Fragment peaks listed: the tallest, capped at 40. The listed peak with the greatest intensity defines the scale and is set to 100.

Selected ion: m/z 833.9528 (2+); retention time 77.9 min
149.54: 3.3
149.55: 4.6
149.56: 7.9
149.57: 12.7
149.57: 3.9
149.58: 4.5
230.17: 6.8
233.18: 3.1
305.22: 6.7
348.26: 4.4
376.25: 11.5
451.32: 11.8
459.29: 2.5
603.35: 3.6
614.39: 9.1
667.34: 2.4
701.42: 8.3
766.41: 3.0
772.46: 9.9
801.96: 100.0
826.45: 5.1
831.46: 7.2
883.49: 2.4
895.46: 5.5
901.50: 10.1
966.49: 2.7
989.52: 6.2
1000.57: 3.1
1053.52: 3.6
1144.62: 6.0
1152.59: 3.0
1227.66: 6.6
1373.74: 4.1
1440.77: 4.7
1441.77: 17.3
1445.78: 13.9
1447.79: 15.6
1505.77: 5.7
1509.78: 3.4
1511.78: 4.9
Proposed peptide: (+304.21)-AM(+15.99)GSVEASYK(+304.21)
Reliability: 99%
Molecular formula: C60[13C]14H121N13[15N]4O23S
Calculated mass: 1665.8893 Da
Mass error: +1.0 ppm
Share of listed intensity explained: 65%
Bond coverage: 8 of 9
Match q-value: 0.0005
From protein: Isoform M1 of Pyruvate kinase PKM (Pkm, P52480-2)
Species: Mus musculus
What each peak is: intact tag at 305.22, a1 at 348.26, b1 at 376.25, y1 at 451.32, b2-CH4SO at 459.29, b4-CH4SO at 603.35, y2 at 614.39, b4 at 667.34, y3 at 701.42, b5 at 766.41, y4 at 772.46, precursor-CH4SO²⁺ at 801.96, b6-CH4SO at 831.46, y5-H2O at 883.49, b6 at 895.46, y5 at 901.50, b7 at 966.49, b8-CH4SO at 989.52, y6 at 1000.57, b8 at 1053.52, y8 at 1144.62, b9-CH4SO at 1152.59, y9-CH4SO at 1227.66

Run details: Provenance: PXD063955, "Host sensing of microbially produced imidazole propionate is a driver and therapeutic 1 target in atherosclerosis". Species of origin: Mus musculus. The enzyme used for digestion was trypsin. Fragment spectra were generated by HCD and measured on Orbitrap Fusion.